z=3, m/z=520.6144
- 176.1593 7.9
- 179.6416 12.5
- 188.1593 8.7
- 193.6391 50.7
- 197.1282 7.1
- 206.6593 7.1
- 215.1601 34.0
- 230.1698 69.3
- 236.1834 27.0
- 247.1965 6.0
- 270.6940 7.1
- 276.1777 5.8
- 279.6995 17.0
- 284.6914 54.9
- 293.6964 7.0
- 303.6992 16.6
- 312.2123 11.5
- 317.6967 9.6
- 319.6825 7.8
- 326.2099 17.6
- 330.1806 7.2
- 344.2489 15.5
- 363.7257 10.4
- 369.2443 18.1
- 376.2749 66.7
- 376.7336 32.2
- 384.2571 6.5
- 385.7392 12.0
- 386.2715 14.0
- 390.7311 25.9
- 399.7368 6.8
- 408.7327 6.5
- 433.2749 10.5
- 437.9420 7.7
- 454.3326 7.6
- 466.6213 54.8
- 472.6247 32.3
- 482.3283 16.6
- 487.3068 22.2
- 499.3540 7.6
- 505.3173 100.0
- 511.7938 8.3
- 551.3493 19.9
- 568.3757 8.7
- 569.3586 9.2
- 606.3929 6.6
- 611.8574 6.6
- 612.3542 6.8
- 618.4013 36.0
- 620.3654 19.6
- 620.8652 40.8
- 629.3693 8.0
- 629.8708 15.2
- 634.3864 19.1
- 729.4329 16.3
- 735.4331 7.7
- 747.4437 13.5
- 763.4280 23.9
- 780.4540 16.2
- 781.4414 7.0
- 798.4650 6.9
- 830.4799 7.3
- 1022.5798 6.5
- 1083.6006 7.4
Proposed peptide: (tmt)-RLS(ph)M(ox)EIEK(tmt)
Probability correct: 0.99
Modifications: a TMT 6/10/11-plex tag on the N-terminus, phosphorylation on S3, oxidation on M4 and a TMT 6/10/11-plex tag on K8
Chemical formula: C58[13C]8H117N14[15N]2O22PS
Precursor error: +1.1 ppm
Share of listed intensity explained: 41%
Residues whose order the peaks leave open: S3-M4
Matched peaks: y2 = 505.3173; whole tag = 230.1698; y1 = 376.2749; b3-98^2 = 284.6914; b1^2 = 193.6391; y3 = 618.4013; y2-18 = 487.3068; b2-17 = 482.3283; y4-18 = 729.4329; b1 = 386.2715; y4 = 747.4437; b3-98 = 568.3757; b2 = 499.3540; y5-64 = 830.4799

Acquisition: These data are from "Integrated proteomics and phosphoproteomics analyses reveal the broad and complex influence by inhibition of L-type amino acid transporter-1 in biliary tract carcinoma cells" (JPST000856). The origin of the sample is Homo sapiens. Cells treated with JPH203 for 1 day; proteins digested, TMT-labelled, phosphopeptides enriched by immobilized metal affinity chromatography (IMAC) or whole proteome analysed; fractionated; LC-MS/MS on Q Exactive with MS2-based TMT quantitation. The sample: strain: KKU-100; material: biliary tract cancer cells; extract: IMAC phosphopeptide enrichment. Digestion was done with trypsin. These spectra were measured on Q Exactive.